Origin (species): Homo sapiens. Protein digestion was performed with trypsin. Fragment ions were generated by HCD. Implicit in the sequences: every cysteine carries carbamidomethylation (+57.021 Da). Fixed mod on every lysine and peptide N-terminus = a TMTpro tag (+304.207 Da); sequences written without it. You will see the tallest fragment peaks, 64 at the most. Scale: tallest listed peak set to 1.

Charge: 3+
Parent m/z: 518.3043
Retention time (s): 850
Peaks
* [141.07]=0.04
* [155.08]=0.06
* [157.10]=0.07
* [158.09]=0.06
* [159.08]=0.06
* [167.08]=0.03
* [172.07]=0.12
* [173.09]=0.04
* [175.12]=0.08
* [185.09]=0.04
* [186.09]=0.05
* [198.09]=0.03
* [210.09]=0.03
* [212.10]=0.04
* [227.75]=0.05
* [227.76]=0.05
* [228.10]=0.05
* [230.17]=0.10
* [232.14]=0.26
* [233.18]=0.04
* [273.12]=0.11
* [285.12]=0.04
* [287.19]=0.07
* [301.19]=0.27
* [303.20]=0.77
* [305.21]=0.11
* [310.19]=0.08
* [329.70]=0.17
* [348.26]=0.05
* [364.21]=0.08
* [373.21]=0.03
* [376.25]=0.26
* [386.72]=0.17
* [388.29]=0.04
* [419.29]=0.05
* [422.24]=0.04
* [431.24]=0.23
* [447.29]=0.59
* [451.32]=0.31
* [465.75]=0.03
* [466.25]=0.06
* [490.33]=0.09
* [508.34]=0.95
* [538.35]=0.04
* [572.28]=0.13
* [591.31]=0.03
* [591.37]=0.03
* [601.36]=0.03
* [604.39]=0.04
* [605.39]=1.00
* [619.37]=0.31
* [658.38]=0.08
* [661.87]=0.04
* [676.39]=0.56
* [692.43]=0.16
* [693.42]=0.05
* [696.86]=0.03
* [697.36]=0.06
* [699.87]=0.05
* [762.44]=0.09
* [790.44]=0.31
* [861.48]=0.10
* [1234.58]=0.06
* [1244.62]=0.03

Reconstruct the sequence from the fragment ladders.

Precursor neutral mass is 1551.891 Da (m/z 518.3043, charge state 3+).

Here is the y series, read from the C-terminus and starting from water plus a proton (19.018):
y1 451.32: +432.30 = K(+304.21)
y2 508.34: +57.02 = G
y3 605.39: +97.05 = P
y4 692.43: +87.04 = S
How far from the last y ion to MH+? 860.47 = unidentified residues

Beginning at a proton (1.007), read the b ions from the N-terminus:
b1 376.25: +375.24 = A with the terminal +304.21
b2 447.29: +71.04 = A
b4 619.37: +172.08 = a gap that could be A + T
b5 676.39: +57.02 = G
b6 790.44: +114.05 = N
b7 861.48: +71.04 = A

That gives AA{172.08}GNASPGK; these steps do not settle the rest.

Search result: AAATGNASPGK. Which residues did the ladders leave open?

172.08 = AT (calculated 172.085)
The peptide's calculated mass is 1551.887 Da.

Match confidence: 0.99
Annotation:
y1 451.32
y2 508.34
y3 605.39
y3²⁺ 303.20
y4 692.43
b1 376.25
b2 447.29
b4 619.37
b5 676.39
b6 790.44
b7 861.48
b4-H2O 601.36
b5-H2O 658.38
a1 348.26
a2 419.29
a3 490.33
a4 591.37
a6 762.44
internal TG-H2O 141.07
internal PG 155.08
internal SP-CO 157.10
internal NA-CO 158.09
internal TG 159.08
internal SP-H2O 167.08
internal GN 172.07
internal AT 173.09
internal SP 185.09
internal NA 186.09
internal TGN 273.12
tag ion 305.21